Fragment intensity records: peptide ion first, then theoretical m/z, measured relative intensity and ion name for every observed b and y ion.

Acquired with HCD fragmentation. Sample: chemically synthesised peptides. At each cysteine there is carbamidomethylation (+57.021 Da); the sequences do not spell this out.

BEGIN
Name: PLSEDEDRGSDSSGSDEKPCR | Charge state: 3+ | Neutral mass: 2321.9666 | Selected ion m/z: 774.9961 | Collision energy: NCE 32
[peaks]
211.144  24 b2
298.176  6 b3
432.202  17 y3
542.246  6 b5
560.297  8 y4
561.746  6 y10++
644.768  5 b12++
689.340  13 y5
769.337  38 y14++
817.824  4 b16++
826.850  7 y15++
891.371  9 y16++
891.399  9 y7
946.393  4 b18++
948.420  5 y8
948.885  14 y17++
1013.406  11 y18++
1056.922  100 y19++
1113.464  28 y20++
1122.484  10 y10
END

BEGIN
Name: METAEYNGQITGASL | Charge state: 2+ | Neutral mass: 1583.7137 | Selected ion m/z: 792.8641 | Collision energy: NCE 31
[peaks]
132.102  23 y1
219.134  100 y2
261.090  41 b2
290.171  5 y3
347.193  4 y4
362.138  19 b3
433.175  8 b4
448.240  18 y5
561.324  4 y6
562.218  19 b5
725.281  8 b6
839.324  6 b7
896.345  6 b8
1024.404  22 b9
END

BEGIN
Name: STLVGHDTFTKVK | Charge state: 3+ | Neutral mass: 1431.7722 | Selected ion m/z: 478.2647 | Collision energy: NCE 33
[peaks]
147.113  28 y1
189.087  47 b2
246.181  25 y2
302.171  4 b3
311.700  1 y5++
362.224  1 y6++
374.276  8 y3
406.201  3 b8++
419.737  2 y7++
475.324  15 y4
488.267  52 y8++
516.777  100 y9++
566.311  86 y10++
595.320  1 b6
622.392  10 y5
622.854  66 y11++
673.377  8 y12++
710.347  1 b7
723.440  21 y6
811.394  3 b8
838.467  38 y7
975.526  5 y8
1032.547  24 y9
1131.616  2 y10
END

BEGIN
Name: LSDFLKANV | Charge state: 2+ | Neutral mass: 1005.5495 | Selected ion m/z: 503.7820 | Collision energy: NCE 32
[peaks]
118.086  18 y1
201.123  74 b2
303.166  9 y3
316.150  32 b3
431.261  100 y4
463.219  36 b4
544.345  62 y5
576.303  19 b5
691.414  50 y6
775.435  16 b7
806.441  60 y7
889.478  14 b8
893.473  76 y8
END

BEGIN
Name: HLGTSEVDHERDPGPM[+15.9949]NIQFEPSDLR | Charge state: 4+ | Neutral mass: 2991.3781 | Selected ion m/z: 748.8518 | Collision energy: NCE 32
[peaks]
175.119  12 y1
251.150  58 b2
288.203  89 y2
294.161  17 y5++
308.172  2 b3
403.230  2 y3
409.219  2 b4
459.544  3 b12+++
488.728  6 b9++
490.262  6 y4
496.246  4 y8++
496.251  4 b5
510.903  10 b14+++
543.253  14 b15+++
553.249  5 b10++
587.315  100 y5
592.265  48 b16+++
625.294  14 b6
630.280  81 b17+++
667.974  24 b18+++
688.813  34 b12++
710.660  13 b19+++
716.357  36 y6
724.362  6 b7
731.853  3 y12++
737.339  5 b13++
759.683  2 b20+++
760.364  3 y13++
765.850  36 b14++
802.698  3 b21+++
808.891  5 y14++
814.377  5 b15++
839.389  20 b8
863.426  94 y7
887.894  15 b16++
914.752  5 y24+++
944.455  4 y16++
944.916  42 b17++
976.448  5 b9
991.484  68 y8
1001.458  22 b18++
1008.976  3 y17++
1065.487  9 b19++
1104.568  8 y9
1203.543  3 b21++
1218.611  5 y10
1376.619  7 b12
END

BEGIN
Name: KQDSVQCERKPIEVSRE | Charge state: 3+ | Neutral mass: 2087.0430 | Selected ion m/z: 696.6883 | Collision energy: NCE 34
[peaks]
148.060  3 y1
257.161  7 b2
304.162  2 y2
372.188  7 b3
391.194  3 y3
415.224  3 y7++
459.220  1 b4
479.272  1 y8++
490.262  13 y4
557.322  13 y9++
558.288  1 b5
566.264  2 b9++
619.305  6 y5
621.844  4 y10++
630.312  5 b10++
686.347  1 b6
701.859  14 y11++
732.389  2 y6
735.380  1 b12++
765.888  19 y12++
799.901  2 b13++
815.422  13 y13++
829.441  20 y7
858.939  58 y14++
916.452  100 y15++
957.536  6 y8
975.420  1 b8
980.481  76 y16++
1131.521  1 b9
END

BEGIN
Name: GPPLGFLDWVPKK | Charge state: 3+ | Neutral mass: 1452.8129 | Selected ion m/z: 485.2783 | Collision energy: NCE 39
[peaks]
147.113  13 y1
155.081  33 b2
186.634  1 y3++
252.134  7 b3
275.208  15 y2
365.218  3 b4
372.261  100 y3
422.240  2 b5
471.329  13 y4
545.308  1 y9++
569.308  5 b6
657.408  7 y5
772.435  8 y6
885.519  5 y7
1032.588  1 y8
1089.609  10 y9
1202.693  4 y10
END

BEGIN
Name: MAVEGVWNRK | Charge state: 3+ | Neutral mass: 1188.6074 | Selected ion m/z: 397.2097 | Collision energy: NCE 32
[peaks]
147.113  26 y1
203.085  22 b2
209.132  2 y3++
302.172  15 y4++
303.214  7 y2
351.706  7 y5++
380.217  24 y6++
417.257  39 y3
431.196  1 b4
444.738  27 y7++
488.217  1 b5
494.272  12 y8++
529.791  10 y9++
603.336  100 y4
702.405  14 y5
759.426  75 y6
888.469  64 y7
987.537  1 y8
END

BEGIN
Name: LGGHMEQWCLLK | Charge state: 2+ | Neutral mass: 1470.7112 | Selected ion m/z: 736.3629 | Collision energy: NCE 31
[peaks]
147.113  60 y1
171.113  7 b2
228.134  7 b3
260.197  64 y2
365.193  48 b4
373.281  27 y3
470.211  13 b8++
496.234  35 b5
533.312  39 y4
550.226  28 b9++
622.799  72 y9++
625.276  20 b6
651.310  31 y10++
679.821  55 y11++
719.391  38 y5
753.335  39 b7
847.449  25 y6
939.414  41 b8
976.492  65 y7
1099.445  54 b9
1107.533  100 y8
1212.529  40 b10
1325.613  11 b11
1358.634  8 y11
END

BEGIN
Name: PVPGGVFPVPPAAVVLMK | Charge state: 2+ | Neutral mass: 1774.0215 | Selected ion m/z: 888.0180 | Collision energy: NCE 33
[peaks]
147.113  13 y1
197.128  19 b2
278.153  8 y2
351.203  5 b4
391.237  8 y3
408.224  7 b5
463.281  10 y9++
490.306  7 y4
507.293  16 b6
634.875  5 y12++
654.361  28 b7
731.448  7 y7
789.957  18 y16++
828.501  7 y8
850.482  10 b9
925.554  100 y9
1024.622  5 y10
1121.675  70 y11
1268.744  25 y12
1578.908  6 y16
END